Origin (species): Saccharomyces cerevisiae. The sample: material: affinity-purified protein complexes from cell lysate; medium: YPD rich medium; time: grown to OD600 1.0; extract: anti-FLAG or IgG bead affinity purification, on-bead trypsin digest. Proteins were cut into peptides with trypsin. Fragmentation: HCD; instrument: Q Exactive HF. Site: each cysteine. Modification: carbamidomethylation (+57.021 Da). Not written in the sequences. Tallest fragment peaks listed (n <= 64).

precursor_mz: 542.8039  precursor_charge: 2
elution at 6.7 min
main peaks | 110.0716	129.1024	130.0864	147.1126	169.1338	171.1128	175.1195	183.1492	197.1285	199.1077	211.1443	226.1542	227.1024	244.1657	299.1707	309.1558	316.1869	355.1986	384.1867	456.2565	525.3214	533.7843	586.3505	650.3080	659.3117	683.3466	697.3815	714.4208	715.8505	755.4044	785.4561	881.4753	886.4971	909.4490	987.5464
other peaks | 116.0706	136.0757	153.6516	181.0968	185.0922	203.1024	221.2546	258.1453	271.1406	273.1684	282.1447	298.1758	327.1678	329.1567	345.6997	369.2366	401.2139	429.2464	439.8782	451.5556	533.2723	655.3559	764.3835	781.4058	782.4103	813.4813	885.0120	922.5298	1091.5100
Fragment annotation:
- 147.1126: y1
- 586.3505: y5
- 714.4208: y6
- 785.4561: y7
- 886.4971: y8
- 987.5464: y9
- 199.1077: b2
- 129.1024: y1-H2O
- 130.0864: y1-NH3
- 697.3815: y6-NH3
- 181.0968: b2-H2O
- 282.1447: b3-H2O
- 171.1128: a2
- 309.1558: internal PQT-H2O
- 327.1678: internal PQT
Suggested sequence: PTTAQPQTLK
Reliability: firm, 99%
Mods: none
Elemental formula: C47H81N13O16
Precursor error: +0.8 ppm
Bond coverage: 6 of 9
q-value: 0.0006
Measured neutral mass: 1083.593 Da
Termini: one end was not made by the enzyme